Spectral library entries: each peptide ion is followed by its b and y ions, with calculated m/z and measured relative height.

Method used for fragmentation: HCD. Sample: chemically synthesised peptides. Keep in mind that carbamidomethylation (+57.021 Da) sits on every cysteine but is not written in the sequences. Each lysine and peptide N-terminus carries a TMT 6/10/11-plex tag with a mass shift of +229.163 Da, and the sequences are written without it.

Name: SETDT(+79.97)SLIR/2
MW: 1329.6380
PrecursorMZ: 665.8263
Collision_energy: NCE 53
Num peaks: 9
175.119 100 y1
288.203 12 y2
317.202 25 b1
335.170 1 y5++
401.287 5 y3
446.245 40 b2
488.319 9 y4
547.292 18 b3
662.319 23 b4

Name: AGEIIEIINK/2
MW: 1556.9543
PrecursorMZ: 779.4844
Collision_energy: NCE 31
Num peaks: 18
301.207 47 b1
358.229 14 b2
376.276 60 y1
487.271 96 b3
490.319 92 y2
600.355 93 b4
603.403 78 y3
713.440 72 b5
716.487 64 y4
842.482 100 b6
845.529 74 y5
955.566 79 b7
958.613 84 y6
1068.650 54 b8
1071.698 47 y7
1182.693 25 b9
1200.740 21 y8
1257.762 39 y9

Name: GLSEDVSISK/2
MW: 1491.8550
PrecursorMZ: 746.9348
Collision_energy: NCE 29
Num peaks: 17
287.192 9 b1
376.276 18 y1
400.276 20 b2
463.308 34 y2
487.308 9 b3
576.392 12 y3
616.350 18 b4
663.424 33 y4
731.377 100 b5
762.492 75 y5
830.446 22 b6
877.519 20 y6
917.478 18 b7
1006.562 10 y7
1030.562 19 b8
1093.594 26 y8
1117.594 10 b9

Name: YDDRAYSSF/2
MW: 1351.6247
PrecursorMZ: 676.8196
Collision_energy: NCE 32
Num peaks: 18
166.086 28 y1
253.118 33 y2
340.150 5 y3
390.198 35 b4++
393.234 14 b1
425.716 8 b5++
503.214 2 y4
507.248 17 b6++
508.260 100 b2
550.764 17 b7++
594.280 31 b8++
623.287 56 b3
730.352 52 y6
779.389 2 b4
845.379 71 y7
960.406 12 y8
1013.489 2 b6
1100.521 1 b7

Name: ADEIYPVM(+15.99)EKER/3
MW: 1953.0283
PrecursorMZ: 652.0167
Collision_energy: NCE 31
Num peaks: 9
175.119 75 y1
331.213 25 y3++
416.234 50 b2
545.277 50 b3
567.313 25 y7++
658.361 100 b4
769.908 25 y10++
821.424 100 b5
890.466 50 b11++

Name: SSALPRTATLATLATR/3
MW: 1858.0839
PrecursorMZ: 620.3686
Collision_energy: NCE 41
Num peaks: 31
175.119 91 y1
276.167 9 y2
317.202 13 b1
347.204 12 y3
404.234 32 b2
421.258 12 b6++
459.274 1 y9++
460.288 11 y4
471.782 3 b7++
475.271 100 b3
507.301 3 b8++
557.825 14 b9++
561.336 18 y5
588.355 91 b4
632.373 27 y6
636.375 12 y12++
649.885 23 b11++
685.408 3 b5
692.917 3 y13++
700.409 22 b12++
728.436 4 y14++
745.457 14 y7
756.951 7 b13++
771.952 2 y15++
792.470 4 b14++
842.993 6 b15++
846.504 12 y8
917.541 10 y9
1018.589 11 y10
1114.642 2 b9
1399.811 1 b12

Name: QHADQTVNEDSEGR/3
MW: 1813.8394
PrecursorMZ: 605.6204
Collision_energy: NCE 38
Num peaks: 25
175.119 11 y1
232.140 33 y2
248.147 41 b2++
283.666 20 b3++
341.180 100 b4++
358.229 26 b1
361.183 5 y3
405.209 76 b5++
448.215 49 y4
455.733 34 b6++
495.288 43 b2
505.267 1 b7++
562.288 3 b8++
563.242 30 y5
566.325 22 b3
626.810 3 b9++
681.352 46 b4
692.285 26 y6
806.328 97 y7
809.410 12 b5
905.396 30 y8
910.458 5 b6
1006.444 17 y9
1134.502 4 y10
1249.529 4 y11

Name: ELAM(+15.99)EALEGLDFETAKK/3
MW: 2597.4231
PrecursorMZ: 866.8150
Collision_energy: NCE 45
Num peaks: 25
359.213 100 b1
367.270 2 y2++
376.276 35 y1
402.789 5 y3++
453.313 6 y4++
472.297 60 b2
517.834 3 y5++
543.334 75 b3
591.368 12 y6++
648.882 3 y7++
690.369 11 b4
733.534 12 y2
733.935 3 y9++
798.456 8 y10++
804.571 11 y3
819.412 14 b5
890.449 10 b6
905.618 14 y4
1003.533 1 b7
1034.661 7 y5
1181.729 6 y6
1296.756 7 y7
1409.840 1 y8
1466.862 4 y9
1595.905 2 y10

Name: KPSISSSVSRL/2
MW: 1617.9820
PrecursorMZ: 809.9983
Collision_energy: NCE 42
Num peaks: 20
288.203 11 y2
375.235 8 y3
474.303 5 y4
486.318 17 b5++
529.834 31 b6++
561.336 7 y5
573.350 45 b7++
587.428 100 b1
622.884 11 b8++
648.367 7 y6
666.400 10 b9++
735.400 13 y7
744.451 24 b10++
771.513 6 b3
848.484 6 y8
884.597 5 b4
935.516 5 y9
1032.568 85 y10
1145.693 9 b7
1244.761 4 b8

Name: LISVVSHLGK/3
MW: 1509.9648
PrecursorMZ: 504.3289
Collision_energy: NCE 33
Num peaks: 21
342.224 26 y4++
343.254 3 b1
376.276 10 y1
385.740 13 y5++
433.297 100 y2
435.274 2 y6++
456.338 4 b2
483.303 32 b7++
528.324 2 y8++
539.845 11 b8++
543.370 10 b3
546.381 61 y3
568.355 3 b9++
584.866 1 y9++
642.439 23 b4
683.440 6 y4
741.507 20 b5
770.472 7 y5
828.539 33 b6
869.541 1 y6
965.598 1 b7

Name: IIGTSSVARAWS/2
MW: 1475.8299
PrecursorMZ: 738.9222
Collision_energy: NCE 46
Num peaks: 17
292.129 4 y2
343.254 100 b1
456.338 28 b2
513.360 27 b3
519.267 11 y4
557.843 9 b9++
590.305 10 y5
614.407 31 b4
689.373 8 y6
701.440 33 b5
776.405 10 y7
788.472 60 b6
863.437 9 y8
887.540 19 b7
958.577 15 b8
1021.506 18 y10
1134.590 27 y11